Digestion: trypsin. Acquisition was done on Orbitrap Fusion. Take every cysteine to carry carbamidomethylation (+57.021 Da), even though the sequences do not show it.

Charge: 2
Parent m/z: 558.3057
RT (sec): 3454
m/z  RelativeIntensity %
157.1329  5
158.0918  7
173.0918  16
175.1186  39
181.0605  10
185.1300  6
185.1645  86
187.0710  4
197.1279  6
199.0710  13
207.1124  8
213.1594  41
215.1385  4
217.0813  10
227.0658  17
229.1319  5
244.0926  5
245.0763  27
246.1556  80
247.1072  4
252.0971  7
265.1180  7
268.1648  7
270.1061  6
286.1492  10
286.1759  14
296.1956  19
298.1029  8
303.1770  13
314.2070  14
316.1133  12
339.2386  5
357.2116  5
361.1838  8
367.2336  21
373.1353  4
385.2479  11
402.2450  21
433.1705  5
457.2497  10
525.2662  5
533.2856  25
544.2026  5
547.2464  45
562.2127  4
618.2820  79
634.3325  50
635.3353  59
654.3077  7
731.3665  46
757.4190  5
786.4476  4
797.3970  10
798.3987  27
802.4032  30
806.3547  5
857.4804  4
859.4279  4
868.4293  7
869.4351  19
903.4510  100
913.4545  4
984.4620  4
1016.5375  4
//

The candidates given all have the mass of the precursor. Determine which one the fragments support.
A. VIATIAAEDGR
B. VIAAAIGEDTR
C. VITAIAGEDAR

VITAIAGEDAR (C). b and y ions matched in the spectrum: 8 for A, 4 for B and 12 for C.

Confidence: 0.99
Explained peaks: 157.1329 -> internal AI-CO | 158.0918 -> y1-NH3 | 173.0918 -> internal TA | 175.1186 -> y1 | 185.1300 -> internal AI | 185.1645 -> a2 | 187.0710 -> internal GE | 197.1279 -> internal IT-H2O | 213.1594 -> b2 | 215.1385 -> internal IT | 229.1319 -> y2-NH3 | 246.1556 -> y2 | 265.1180 -> y5-H2O^2 | 268.1648 -> internal ITA-H2O | 286.1759 -> internal ITA | 296.1956 -> b3-H2O | 314.2070 -> b3 | 357.2116 -> internal TAIA | 361.1838 -> y3 | 367.2336 -> b4-H2O | 373.1353 -> internal AGED | 385.2479 -> b4 | 547.2464 -> y5 | 618.2820 -> y6 | 731.3665 -> y7 | 802.4032 -> y8 | 903.4510 -> y9 | 1016.5375 -> y10
Another precursor seems to contribute: EDAYTMVQR [z=2] - 245.0763 -> b2 | 303.1770 -> y2 | 316.1133 -> b3 | 402.2450 -> y3 | 533.2856 -> y4 | 634.3325 -> y5 | 797.3970 -> y6 | 868.4293 -> y7